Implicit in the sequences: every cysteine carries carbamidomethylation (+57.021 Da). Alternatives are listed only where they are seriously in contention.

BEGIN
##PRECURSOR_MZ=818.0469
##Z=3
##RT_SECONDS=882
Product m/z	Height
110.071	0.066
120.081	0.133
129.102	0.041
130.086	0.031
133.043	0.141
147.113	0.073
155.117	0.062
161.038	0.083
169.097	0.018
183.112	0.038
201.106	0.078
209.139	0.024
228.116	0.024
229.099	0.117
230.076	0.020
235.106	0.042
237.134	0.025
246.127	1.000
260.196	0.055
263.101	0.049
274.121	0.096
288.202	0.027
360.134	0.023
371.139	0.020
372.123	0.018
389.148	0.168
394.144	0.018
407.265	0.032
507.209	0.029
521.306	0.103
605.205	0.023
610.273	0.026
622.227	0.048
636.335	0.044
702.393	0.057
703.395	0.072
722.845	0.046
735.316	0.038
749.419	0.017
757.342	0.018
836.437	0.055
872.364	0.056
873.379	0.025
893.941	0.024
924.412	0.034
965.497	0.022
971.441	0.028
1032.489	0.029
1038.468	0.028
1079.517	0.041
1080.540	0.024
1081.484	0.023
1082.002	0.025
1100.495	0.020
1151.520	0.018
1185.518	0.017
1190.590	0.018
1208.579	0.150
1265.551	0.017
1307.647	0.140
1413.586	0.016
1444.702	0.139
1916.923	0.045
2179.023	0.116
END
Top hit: CIDFMNNIHVENESLDNFLK, probability 0.99
PTMs: only the fixed ones; Molecular formula: C106H162N28O35S2; Monoisotopic mass: 2451.1199 Da; Share of listed intensity explained: 70%; Backbone bonds with an ion: 13 of 19; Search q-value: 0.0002; Observed mass: 2451.119 Da
Ion assignments: a2 at 246.127, b3 at 389.148, y10 at 1208.579, a1 at 133.043, y11 at 1307.647, y12 at 1444.702, imm(F) at 120.081, y18 at 2179.023, y4 at 521.306, b2 at 274.121, y1 at 147.113, imm(H) at 110.071, y2 at 260.196, internal DF at 263.101, y16 at 1916.923, y5 at 636.335, internal DF-CO at 235.106, y1-H2O at 129.102, b12-H2O²⁺ at 735.316, y3 at 407.265, y1-NH3 at 130.086, y17²⁺ at 1032.489, internal HV at 237.134, internal HV-CO at 209.139, y18-NH3²⁺ at 1081.484, internal MNN at 360.134, y8 at 965.497, internal DN at 230.076, b3-H2O at 371.139, internal DFM at 394.144, y6 at 749.419

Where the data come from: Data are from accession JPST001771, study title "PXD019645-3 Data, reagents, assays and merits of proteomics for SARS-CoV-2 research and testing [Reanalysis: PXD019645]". The sample: material: cells. The peptides result from digestion with trypsin. Spectra were acquired on Orbitrap Fusion Lumos.